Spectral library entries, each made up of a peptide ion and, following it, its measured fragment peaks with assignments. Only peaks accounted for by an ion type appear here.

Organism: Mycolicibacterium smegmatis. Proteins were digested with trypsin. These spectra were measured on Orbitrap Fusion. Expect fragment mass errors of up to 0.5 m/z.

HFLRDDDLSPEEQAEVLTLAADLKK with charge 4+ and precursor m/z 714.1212
129.1 <37> y1-H2O
143.1 <5> b2^2
147.2 <18> y1
275.3 <22> y2
285.1 <20> b2
379.9 <15> y7^2
388.2 <18> y3
450.2 <23> b7^2
550.4 <96> b9^2
574.4 <26> y5
645.3 <44> y6
646.3 <16> y6 13C
663.6 <91> b11^2
728.1 <70> b12^2
758.6 <68> y7
792.1 <54> b13^2
818.5 <19> b14-H2O^2
827.6 <57> b14^2
859.6 <72> y8
860.6 <26> y8 13C
878.1 <30> y16^2
892.1 <100> b15^2
941.3 <35> b16^2
972.6 <37> y9
973.6 <23> y9 13C
1012.5 <20> b8
1013.5 <10> b8 13C
1081.6 <21> b9-H2O
1082.6 <15> b9-H2O 13C
1099.6 <36> b9
1100.6 <28> b9 13C
1200.6 <9> y11
1271.7 <7> y12
1272.7 <6> y12 13C
Conf.: very high

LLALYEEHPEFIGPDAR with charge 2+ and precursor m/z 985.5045
136.1 <45> imm. Y
157.1 <14> y1-H2O
175.1 <57> y1
199.2 <30> a2
227.2 <65> b2
246.2 <86> y2
298.3 <78> b3
343.2 <18> y3-H2O
383.3 <26> a4
411.3 <13> b4
515.4 <28> y5
546.4 <13> a5
628.3 <12> y6
634.4 <13> y11^2
775.4 <12> y7
904.5 <13> y8
969.6 <33> b8
1001.5 <100> y9
1002.5 <72> y9 13C
1138.5 <24> y10
1139.5 <21> y10 13C
1267.6 <28> y11
Conf.: very high

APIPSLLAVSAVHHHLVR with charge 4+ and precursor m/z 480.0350
169.0 <39> b2
175.1 <51> y1
331.4 <33> y5^2
399.8 <56> y6^2
524.3 <51> y4
525.3 <22> y4 13C
528.5 <100> y9^2
578.0 <61> y10^2
579.3 <32> b6
613.7 <50> y11^2
661.4 <67> y5
662.3 <24> y5 13C
670.1 <35> y12^2
692.4 <15> b7
726.6 <11> y13^2
798.5 <44> y6
799.4 <22> y6 13C
897.6 <11> y7
968.6 <10> y8
1055.6 <17> y9
1056.6 <8> y9 13C
Conf.: very high

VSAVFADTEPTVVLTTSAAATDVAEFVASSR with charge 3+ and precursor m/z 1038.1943
159.1 <100> a2
169.1 <33> b2-H2O
175.2 <70> y1
187.1 <66> b2
240.2 <100> b3-H2O
245.1 <33> y2-NH3
258.1 <73> b3
349.3 <47> y3
357.2 <59> b4
420.3 <68> y4
519.4 <37> y5
609.4 <30> b12^2
666.4 <59> y6
766.3 <32> b15^2
795.4 <58> y7
796.5 <28> y7 13C
807.4 <31> b16-H2O^2
866.4 <60> y8
867.5 <31> y8 13C
920.4 <38> b9
965.5 <43> y9
1080.5 <78> y10
1081.7 <47> y10 13C
1252.6 <74> y12
1253.6 <69> y12 13C
1316.8 <30> b13
1323.7 <67> y13
1324.7 <61> y13 13C
Conf.: very high

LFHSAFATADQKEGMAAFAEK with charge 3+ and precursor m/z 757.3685
120.2 <16> imm. F
129.1 <100> y1-H2O
147.1 <44> y1
233.1 <39> a2
243.1 <13> b4^2 or b2-H2O
261.1 <20> b2
347.3 <33> y3
380.3 <23> b3-H2O
398.2 <18> b3
523.4 <54> y15^3
824.4 <35> y8
825.3 <21> y8 13C
857.5 <18> b8-H2O
935.5 <19> y9-H2O
953.6 <31> y9
1005.6 <17> y19^2
1061.5 <14> b10
1062.6 <20> b20^2
1081.4 <21> y10
Conf.: very high

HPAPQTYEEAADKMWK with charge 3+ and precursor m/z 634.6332
129.1 <43> y1-H2O
136.1 <100> imm. Y
147.1 <33> y1
159.2 <26> imm. W
235.2 <32> b2
288.2 <58> b3-H2O
306.2 <18> b3
333.2 <26> y2
531.2 <32> b5
592.3 <28> y4
614.3 <35> b6-H2O
632.3 <47> b6
707.5 <12> y5
778.4 <37> y6
799.0 <28> y13^2
849.4 <32> y7
978.5 <21> y8
1053.4 <8> b9
Conf.: very high